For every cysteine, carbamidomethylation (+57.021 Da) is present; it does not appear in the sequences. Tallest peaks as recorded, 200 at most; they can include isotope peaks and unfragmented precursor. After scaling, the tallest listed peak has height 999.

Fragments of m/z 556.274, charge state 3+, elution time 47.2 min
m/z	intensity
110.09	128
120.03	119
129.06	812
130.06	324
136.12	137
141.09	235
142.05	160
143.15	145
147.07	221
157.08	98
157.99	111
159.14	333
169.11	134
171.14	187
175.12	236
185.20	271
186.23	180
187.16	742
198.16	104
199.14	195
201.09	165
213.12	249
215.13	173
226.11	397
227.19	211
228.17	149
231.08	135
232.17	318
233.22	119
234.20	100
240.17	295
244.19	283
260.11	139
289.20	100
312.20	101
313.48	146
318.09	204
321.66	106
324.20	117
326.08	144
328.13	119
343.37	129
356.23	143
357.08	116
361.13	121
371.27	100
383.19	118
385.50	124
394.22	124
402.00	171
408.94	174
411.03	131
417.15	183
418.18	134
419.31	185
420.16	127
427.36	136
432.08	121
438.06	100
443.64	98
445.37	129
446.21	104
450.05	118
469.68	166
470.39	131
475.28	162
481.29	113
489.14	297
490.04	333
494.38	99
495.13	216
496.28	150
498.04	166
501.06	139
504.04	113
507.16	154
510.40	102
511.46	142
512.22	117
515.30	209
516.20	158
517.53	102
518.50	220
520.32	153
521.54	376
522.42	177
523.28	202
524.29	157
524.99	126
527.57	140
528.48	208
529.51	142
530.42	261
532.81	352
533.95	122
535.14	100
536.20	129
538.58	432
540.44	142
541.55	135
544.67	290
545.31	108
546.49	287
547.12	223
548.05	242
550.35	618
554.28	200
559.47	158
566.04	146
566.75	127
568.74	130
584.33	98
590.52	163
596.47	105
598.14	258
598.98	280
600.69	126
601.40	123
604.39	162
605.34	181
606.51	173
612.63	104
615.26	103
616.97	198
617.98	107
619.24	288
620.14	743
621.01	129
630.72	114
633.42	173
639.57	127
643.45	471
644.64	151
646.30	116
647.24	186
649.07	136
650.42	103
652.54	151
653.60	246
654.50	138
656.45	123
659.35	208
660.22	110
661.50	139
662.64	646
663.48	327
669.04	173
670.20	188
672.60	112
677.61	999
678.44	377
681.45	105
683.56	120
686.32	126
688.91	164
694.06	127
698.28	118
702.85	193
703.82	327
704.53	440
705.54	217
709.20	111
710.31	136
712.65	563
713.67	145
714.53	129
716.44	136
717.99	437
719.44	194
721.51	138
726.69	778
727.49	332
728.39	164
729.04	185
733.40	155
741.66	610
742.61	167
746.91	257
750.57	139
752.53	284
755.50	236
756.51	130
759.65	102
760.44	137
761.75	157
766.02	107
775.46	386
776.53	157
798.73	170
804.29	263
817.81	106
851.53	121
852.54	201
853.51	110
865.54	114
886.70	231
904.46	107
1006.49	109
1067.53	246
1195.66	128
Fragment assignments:
y_1+ +K: 147.07
y_3+ +NG: 318.09
y_4+ +V: 417.15
y_7+ +GDW: 775.46
y_8+ +E: 904.46
y_9+ +Y: 1067.53
y_10+ +K: 1195.66
y_11++ +E: 662.64
y_12++ +V: 712.65
b_3+ +GSV: 244.19
b_10++: 532.81
y_1-H2O+: 129.06
b_3-H2O+: 226.11
p-H2O+++: 550.35
imm. Y: 136.12
imm. W: 159.14
y_7+ isotope: 776.53
Sequences that fit:
1. GSVVEKYEGDWVNGK, probability 0.99
Modifications: none
Molecular formula: C74H111N19O25
Monoisotopic mass: 1665.7999 Da
Matched intensity: 14%
Bond coverage: 10 of 14
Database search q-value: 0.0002
Species: Toxoplasma gondii
Order taken from the database: G1-V3, G9-D10, N13-G14

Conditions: Organism: Toxoplasma gondii. The peptides come from proteins digested with trypsin. These spectra were measured on Orbitrap Eclipse. Fragment masses are of low resolution, good to about 0.5 m/z.